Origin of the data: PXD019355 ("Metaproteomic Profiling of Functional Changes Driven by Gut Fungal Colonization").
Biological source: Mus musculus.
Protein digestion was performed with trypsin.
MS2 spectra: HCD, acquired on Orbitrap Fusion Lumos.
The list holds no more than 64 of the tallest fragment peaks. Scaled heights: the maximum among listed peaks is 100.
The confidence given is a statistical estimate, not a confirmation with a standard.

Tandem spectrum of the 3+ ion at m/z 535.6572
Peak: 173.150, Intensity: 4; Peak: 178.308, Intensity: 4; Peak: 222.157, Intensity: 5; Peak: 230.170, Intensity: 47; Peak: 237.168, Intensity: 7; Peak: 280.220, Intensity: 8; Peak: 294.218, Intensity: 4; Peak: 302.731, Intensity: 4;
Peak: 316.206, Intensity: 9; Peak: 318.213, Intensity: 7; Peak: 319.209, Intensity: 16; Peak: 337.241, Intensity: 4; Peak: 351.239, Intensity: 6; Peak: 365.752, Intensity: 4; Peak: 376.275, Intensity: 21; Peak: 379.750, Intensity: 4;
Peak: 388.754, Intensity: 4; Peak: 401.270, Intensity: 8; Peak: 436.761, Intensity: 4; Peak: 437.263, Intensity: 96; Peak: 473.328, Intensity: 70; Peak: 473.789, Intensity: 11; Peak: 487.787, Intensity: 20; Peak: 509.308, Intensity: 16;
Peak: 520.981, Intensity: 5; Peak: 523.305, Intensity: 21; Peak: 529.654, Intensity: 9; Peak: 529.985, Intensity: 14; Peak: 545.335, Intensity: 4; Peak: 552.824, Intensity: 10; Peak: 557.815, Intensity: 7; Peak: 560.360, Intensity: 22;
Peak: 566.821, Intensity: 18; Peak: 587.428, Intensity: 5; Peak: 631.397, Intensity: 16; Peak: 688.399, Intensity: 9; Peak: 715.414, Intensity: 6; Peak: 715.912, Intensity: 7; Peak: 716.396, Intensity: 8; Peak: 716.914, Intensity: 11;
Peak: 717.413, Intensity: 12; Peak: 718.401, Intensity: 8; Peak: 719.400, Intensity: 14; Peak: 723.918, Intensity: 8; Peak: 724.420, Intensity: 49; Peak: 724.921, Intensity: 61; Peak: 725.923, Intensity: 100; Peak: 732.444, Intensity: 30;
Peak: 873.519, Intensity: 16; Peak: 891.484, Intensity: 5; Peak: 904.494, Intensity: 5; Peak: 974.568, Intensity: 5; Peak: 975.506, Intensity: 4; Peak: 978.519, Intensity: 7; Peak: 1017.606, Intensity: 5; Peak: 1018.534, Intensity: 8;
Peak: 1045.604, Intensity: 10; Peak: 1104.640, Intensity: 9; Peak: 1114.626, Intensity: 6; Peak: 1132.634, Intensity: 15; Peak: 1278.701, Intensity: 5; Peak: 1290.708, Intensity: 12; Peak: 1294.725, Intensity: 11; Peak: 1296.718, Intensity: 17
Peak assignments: 437.263 -> b4^2+, 473.328 -> y2, 230.170 -> cleaved tag, 732.444 -> y5, 560.360 -> y3, 376.275 -> y1, 523.305 -> b6^2+, 487.787 -> b5^2+, 566.821 -> b7^2+, 631.397 -> y4, 873.519 -> b4, 1132.634 -> b7, 529.985 -> parent-NH3^3+, 1045.604 -> b6, 529.654 -> parent-H2O^3+, 1104.640 -> a7, 1018.534 -> y8, 237.168 -> y2^2+, 557.815 -> b7-H2O^2+, 1114.626 -> b7-H2O, 351.239 -> b2^2+, 715.414 -> y5-NH3, 974.568 -> b5, 904.494 -> y7, 1017.606 -> a6, 587.428 -> b1, 379.750 -> b3^2+, 294.218 -> b1^2+
Suggested sequence: [TMT6plex]-K[TMT6plex]NGDTASPK[TMT6plex] (very high)
Modified residues: a TMT 6/10/11-plex tag on the N-terminus, a TMT 6/10/11-plex tag on K1 and a TMT 6/10/11-plex tag on K9 | Calculated mass: 1603.9502 Da | Bond coverage: 8 of 8 | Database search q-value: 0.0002 | Organism: Mus musculus | Specificity: one end was not made by the enzyme | Order not shown by the fragments: none